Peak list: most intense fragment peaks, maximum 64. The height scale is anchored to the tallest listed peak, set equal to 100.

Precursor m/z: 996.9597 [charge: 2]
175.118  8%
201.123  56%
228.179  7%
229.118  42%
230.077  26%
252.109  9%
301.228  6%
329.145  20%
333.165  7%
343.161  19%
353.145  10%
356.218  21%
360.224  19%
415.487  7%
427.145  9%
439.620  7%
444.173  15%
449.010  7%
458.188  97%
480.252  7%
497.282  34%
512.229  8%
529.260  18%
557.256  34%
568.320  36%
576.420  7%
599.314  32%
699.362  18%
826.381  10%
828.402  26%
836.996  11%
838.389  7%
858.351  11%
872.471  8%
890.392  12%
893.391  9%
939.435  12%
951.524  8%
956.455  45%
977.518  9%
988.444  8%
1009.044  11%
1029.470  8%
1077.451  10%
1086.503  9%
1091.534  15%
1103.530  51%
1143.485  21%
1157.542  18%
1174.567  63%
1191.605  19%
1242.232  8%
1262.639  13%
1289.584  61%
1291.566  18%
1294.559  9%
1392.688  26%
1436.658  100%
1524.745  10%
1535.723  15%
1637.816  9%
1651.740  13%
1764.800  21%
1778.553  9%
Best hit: DINDVFDAFQEMAHNVK
Match probability: 99%
Mods: none
Formula: C87H129N23O29S
Calculated mass: 1991.9047 Da
Observed mass: 1991.905 Da
Ion assignments: 360.224: y3 +NVK; 497.282: y4 +H; 568.320: y5 +A; 699.362: y6 +M; 828.402: y7 +E; 956.455: y8 +Q; 1103.530: y9 +F; 1174.567: y10 +A; 1289.584: y11 +D; 1436.658: y12 +F; 1535.723: y13 +V; 1764.800: y15 +ND; 229.118: b2 +DI; 343.161: b3 +N; 458.188: b4 +D; 557.256: b5 +V; 890.392: b8 +FDA; 1294.559: b11 +FQE; 480.252: y4-17; 1086.503: y9-17; 1157.542: y10-17; 201.123: a2; 529.260: a5; 988.444: p-17^2+; 230.077: ND internal; 252.109: HN internal; 329.145: NDV internal

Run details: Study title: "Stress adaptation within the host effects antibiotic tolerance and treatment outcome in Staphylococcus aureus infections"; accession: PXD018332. Taxon: Staphylococcus aureus. Sample details: extract: insoluble protein fraction, trypsin digest. The protease here was trypsin. Which instrument? Q Exactive.